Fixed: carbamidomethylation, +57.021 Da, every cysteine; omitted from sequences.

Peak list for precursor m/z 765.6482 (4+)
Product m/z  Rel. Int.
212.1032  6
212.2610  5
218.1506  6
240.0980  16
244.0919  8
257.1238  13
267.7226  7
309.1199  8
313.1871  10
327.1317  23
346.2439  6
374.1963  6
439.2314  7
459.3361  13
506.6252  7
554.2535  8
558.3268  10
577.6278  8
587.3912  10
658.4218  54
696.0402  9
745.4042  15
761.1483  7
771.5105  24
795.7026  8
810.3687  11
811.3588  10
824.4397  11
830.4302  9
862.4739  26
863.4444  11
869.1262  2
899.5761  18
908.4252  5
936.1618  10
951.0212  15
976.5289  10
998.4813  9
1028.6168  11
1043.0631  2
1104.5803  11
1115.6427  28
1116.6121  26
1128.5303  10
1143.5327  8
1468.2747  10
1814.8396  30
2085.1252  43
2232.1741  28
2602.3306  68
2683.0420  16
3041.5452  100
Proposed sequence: QQSLDQQFANLKADDEISEQLAQLKAK 90%
Elemental formula: C131H215N37O47; Mass error: +2.2 ppm; Cleavages seen: 12 of 26; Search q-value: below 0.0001; Precursor neutral mass: 3058.564 Da; Order taken from the database: S3-Q7, A9-I17, A26-K27
Interpreted peaks:
  658.4218 y6
  2085.1252 y19
  1814.8396 b16-NH3
  2232.1741 y20
  1115.6427 y10
  1116.6121 y20++
  771.5105 y7
  327.1317 b3-NH3
  899.5761 y8
  240.0980 b2-NH3
  459.3361 y4
  257.1238 b2
  810.3687 b7-H2O
  1028.6168 y9
  558.3268 y10++
  587.3912 y5
  313.1871 int. QLA
  811.3588 b7-NH3
  244.0919 int. DQ
  554.2535 b5-H2O
  761.1483 precursor-H2O++++
  439.2314 b4-H2O
  346.2439 y3
  218.1506 y2
  1043.0631 y19++

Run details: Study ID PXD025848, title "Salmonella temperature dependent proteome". In terms of species, the sample is from Salmonella enterica subsp. enterica serovar Typhimurium str. 14028S. The study examines how Salmonella Typhimurium adapts its proteome to growth outside the host, combining nutrient-rich (LB) or minimal (PCN) medium with growth temperatures from 8 °C to 37 °C. Whole-cell lysates of wild-type cultures at late-log phase were analysed by label-free quantification, with three biological replicates per condition. Each lower temperature was compared with 37 °C in the same medium. Experimental condition: strain: 14028s (NCTC 12023); genotype: wild type; material: whole cell lysate; treatment: growth temperature 20 °C; medium: LB medium. Enzyme used for proteolysis: trypsin. The instrument in this experiment was Q Exactive.